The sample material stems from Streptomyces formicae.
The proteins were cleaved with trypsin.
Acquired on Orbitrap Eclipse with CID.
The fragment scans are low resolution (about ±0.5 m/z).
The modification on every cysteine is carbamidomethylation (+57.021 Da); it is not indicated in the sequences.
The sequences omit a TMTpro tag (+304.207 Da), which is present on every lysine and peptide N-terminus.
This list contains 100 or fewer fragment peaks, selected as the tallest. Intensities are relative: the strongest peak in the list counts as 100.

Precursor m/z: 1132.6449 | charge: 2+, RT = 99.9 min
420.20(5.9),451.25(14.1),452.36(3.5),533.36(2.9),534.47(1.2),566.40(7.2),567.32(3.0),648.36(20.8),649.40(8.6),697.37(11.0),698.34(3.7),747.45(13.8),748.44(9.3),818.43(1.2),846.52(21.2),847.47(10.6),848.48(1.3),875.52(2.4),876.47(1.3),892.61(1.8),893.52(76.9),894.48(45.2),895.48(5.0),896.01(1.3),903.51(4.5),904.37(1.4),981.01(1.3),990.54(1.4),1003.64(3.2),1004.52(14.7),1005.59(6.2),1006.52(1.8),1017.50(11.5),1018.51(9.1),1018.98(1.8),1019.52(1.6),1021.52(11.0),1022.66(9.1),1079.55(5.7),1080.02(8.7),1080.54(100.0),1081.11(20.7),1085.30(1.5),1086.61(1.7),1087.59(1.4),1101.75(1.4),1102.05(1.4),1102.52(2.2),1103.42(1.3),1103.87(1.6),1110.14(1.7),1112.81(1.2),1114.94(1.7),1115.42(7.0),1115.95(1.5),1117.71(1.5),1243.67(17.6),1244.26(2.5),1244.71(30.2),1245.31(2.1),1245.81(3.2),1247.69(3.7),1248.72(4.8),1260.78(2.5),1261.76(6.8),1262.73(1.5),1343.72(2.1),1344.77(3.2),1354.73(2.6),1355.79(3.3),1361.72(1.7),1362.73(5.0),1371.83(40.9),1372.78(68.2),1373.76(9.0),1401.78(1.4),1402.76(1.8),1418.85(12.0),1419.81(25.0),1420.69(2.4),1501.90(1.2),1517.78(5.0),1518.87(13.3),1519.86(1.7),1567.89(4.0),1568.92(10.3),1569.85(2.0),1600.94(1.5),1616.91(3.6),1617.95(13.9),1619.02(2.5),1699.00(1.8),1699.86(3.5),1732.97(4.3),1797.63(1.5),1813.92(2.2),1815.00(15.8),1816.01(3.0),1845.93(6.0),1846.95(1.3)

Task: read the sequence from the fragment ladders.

The precursor has m/z 1132.6449 and charge 2+, which gives a neutral mass of 2263.275 Da.

y ions: C-terminus first, starting mass water plus a proton (19.018):
y1 451.25: +432.23 = K(+304.21)
y2 566.40: +115.15 = D
y3 697.37: +130.97 = M
y5 893.52: +196.15 = maybe P + V; order not shown
y6 1021.52: +128.00 = Q
y8 1247.69: +226.17 = maybe E + P, or L/I + L/I; order not shown
y10 1418.85: +171.16 = maybe G + N; order not shown
y11 1517.78: +98.93 = V
y12 1616.91: +99.13 = V
Remaining mass between the last y ion and MH+: 647.37 = residues left unassigned

The b ladder begins at 1.007 (a proton) and is read from the N-terminus:
b1 420.20: +419.19 = D with the terminal +304.21
b2 533.36: +113.16 = L/I
b3 648.36: +115.00 = D
b4 747.45: +99.09 = V
b5 846.52: +99.07 = V
b6 903.51: +56.99 = G
b7 1017.50: +113.99 = N
b9 1243.67: +226.17 = maybe E + P, or L/I + L/I; order not shown
b10 1371.83: +128.16 = Q
b12 1567.89: +196.06 = maybe P + V; order not shown
b14 1813.92: +246.03 = maybe D + M, or F + V, or M(+15.99) + V; order not shown
Interval from the last b ion to the full peptide (MH+ less H2O): 432.35 = K(+304.21)

Sequence with mass gaps: DLDVVGN(226.17 Da)Q(196.06 Da)MDK. Mass does not tell L from I, so L stands for either.

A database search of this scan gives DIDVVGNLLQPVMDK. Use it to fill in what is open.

LL weighs 226.168, for the gap of 226.17.
PV weighs 196.121, for the gap of 196.06.
Total: 2263.274 Da calculated, 2263.275 Da from the precursor.

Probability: 0.99
Ion assignments: 451.25 (y1), 566.40 (y2), 697.37 (y3), 893.52 (y5), 1021.52 (y6), 1247.69 (y8), 1418.85 (y10), 1517.78 (y11), 1616.91 (y12), 420.20 (b1), 533.36 (b2), 648.36 (b3), 747.45 (b4), 846.52 (b5), 903.51 (b6), 1017.50 (b7), 1243.67 (b9), 1371.83 (b10), 1567.89 (b12), 1813.92 (b14), 1003.64 (y6-18), 1004.52 (y6-17), 1343.72 (y9-18), 1344.77 (y9-17), 1354.73 (b10-17), 452.36 (y1 iso1), 534.47 (b2 iso1), 567.32 (y2 iso1), 649.40 (b3 iso1), 698.34 (y3 iso1), 847.47 (b5 iso1), 894.48 (y5 iso1), 904.37 (b6 iso1), 1005.59 (y6-17 iso1), 1018.51 (b7 iso1)